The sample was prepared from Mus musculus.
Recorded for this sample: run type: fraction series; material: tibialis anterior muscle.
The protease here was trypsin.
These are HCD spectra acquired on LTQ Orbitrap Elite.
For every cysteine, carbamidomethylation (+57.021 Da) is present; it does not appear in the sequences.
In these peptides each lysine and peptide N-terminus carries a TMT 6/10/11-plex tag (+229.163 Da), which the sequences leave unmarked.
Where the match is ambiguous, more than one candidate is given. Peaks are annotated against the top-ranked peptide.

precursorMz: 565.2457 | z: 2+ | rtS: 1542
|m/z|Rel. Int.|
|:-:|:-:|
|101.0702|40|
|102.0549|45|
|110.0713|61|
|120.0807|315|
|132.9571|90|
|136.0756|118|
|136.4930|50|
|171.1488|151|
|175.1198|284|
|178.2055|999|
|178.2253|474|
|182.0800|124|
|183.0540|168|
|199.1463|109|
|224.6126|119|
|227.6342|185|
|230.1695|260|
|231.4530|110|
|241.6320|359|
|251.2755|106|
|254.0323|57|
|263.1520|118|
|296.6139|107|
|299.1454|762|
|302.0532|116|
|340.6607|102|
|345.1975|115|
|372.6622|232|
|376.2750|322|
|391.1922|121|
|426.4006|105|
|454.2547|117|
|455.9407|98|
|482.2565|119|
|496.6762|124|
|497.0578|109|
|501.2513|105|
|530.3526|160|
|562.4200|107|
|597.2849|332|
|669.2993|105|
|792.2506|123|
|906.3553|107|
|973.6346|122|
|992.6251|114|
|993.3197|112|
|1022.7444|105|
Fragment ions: y1 = 182.0800, b1 = 345.1975, b2 = 482.2565, b3 = 597.2849, b4^2+ = 372.6622, a2 = 454.2547, immonium H = 110.0713, immonium F = 120.0807, immonium Y = 136.0756, intact tag = 230.1695
Possible identities:
#1 DHDM[+15.9949]FGY	moderate
Measured neutral mass: 1128.477 Da